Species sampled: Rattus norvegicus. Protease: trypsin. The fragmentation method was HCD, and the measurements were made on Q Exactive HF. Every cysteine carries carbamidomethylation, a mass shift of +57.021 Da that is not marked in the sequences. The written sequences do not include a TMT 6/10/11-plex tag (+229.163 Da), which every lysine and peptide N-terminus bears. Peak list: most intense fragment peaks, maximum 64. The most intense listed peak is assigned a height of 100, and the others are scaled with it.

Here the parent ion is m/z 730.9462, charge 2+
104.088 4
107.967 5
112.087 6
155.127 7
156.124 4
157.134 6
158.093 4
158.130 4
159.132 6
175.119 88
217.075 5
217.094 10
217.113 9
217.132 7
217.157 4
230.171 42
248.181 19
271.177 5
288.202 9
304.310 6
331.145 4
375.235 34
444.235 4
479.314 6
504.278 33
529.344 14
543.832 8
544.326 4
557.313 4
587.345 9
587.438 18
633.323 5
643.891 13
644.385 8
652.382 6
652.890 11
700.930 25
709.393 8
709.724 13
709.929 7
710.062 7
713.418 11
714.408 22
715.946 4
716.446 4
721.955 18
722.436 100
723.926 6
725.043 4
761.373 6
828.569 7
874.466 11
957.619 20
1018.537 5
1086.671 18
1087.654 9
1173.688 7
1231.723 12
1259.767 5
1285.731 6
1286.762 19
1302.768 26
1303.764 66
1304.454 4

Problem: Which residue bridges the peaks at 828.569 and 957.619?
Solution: Observed difference: 129.050. Matching residue: glutamate (E). Residue mass: 129.043.

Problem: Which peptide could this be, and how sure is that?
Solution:
1) KIQEESLR [almost certain]

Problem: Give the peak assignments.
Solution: {"175.119": "y1 +R", "288.202": "y2 +L", "375.235": "y3 +S", "504.278": "y4 +E", "633.323": "y5 +E", "761.373": "y6 +Q", "874.466": "y7 +I", "587.438": "b1 +K", "828.569": "b3 +IQ", "957.619": "b4 +E", "479.314": "b4(2+)", "1086.671": "b5 +E", "543.832": "b5(2+)", "1173.688": "b6 +S", "587.345": "b6(2+)", "1286.762": "b7 +L", "643.891": "b7(2+)", "158.093": "y1-NH3", "271.177": "y2-NH3", "722.436": "parent-NH3(2+)", "112.087": "Imm-R-NH3", "230.171": "intact tag"}

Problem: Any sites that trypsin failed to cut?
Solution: The number of missed sites is 1: after K1.

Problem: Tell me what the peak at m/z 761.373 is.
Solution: m/z: 761.373 | Ion: y6 | Description: the last 6 residues (QEESLR), charge 1+

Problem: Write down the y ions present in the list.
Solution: y1, y2, y3, y4, y5, y6 and y7.

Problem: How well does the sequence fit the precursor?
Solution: Theory gives m/z 730.9455; the error is then +1.0 ppm.